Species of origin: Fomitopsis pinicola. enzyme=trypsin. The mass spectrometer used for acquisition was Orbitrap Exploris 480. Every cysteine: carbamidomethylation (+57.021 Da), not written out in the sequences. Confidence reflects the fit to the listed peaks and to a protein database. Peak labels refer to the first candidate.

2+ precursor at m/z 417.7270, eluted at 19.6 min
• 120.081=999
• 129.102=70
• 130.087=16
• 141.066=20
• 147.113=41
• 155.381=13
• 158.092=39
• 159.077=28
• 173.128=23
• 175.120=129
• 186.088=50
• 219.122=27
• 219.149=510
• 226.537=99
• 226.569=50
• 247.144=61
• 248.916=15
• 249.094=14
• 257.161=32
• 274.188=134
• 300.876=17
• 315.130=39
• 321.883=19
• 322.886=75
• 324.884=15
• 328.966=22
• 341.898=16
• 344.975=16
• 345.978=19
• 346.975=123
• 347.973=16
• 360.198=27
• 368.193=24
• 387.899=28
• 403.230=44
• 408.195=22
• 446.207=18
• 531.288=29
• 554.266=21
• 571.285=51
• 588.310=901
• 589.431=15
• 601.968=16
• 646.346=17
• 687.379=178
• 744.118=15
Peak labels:
120.081,immonium F
158.092,y1-NH3
175.120,y1
186.088,internal-GQ
219.149,a2
247.144,b2
257.161,y2-NH3
274.188,y2
315.130,internal-GQE
403.230,y3
531.288,y4
571.285,y5-NH3
588.310,y5
687.379,y6
What it could be:
- FVGQEVR, probability 0.99
Chemical formula: C37H59N11O11 | Precursor neutral mass: 833.439 Da | Stretches of unproven order: none